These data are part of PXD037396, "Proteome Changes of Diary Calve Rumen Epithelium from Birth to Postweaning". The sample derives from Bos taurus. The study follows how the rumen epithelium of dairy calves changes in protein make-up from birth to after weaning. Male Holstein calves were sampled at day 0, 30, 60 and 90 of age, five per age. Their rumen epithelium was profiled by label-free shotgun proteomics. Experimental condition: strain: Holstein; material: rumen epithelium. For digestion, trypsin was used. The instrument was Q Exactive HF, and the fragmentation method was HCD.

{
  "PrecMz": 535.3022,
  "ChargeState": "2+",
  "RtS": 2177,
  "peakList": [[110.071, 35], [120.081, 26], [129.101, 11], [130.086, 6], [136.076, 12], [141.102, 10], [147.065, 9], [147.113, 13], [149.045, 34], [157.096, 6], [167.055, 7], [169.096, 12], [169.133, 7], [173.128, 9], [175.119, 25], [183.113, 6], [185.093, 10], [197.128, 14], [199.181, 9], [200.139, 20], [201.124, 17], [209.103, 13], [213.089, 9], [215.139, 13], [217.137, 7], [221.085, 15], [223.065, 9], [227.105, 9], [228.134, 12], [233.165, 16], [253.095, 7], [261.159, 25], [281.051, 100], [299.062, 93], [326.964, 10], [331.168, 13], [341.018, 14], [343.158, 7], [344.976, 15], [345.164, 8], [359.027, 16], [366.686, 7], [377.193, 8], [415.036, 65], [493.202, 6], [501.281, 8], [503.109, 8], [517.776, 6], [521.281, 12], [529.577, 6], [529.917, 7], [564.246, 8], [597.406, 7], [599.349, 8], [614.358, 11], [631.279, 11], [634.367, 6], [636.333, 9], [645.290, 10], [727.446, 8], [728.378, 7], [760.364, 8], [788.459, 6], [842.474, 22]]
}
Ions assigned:
m/z 175.12: y1
m/z 200.14: a2
m/z 228.13: b2
m/z 343.16: b3
m/z 501.28: y5
m/z 614.36: y6
m/z 727.45: y7
m/z 842.47: y8
What it could be:
1. NLDLLSPAAR (0.90)
Mods: none | Precursor mass error: -2.7 ppm | Intensity explained: 12% | Bond coverage: 5 of 9 | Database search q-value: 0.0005 | Protein's organism: Bos taurus | Order not fixed by the main ion series: N1-L2, S6-A9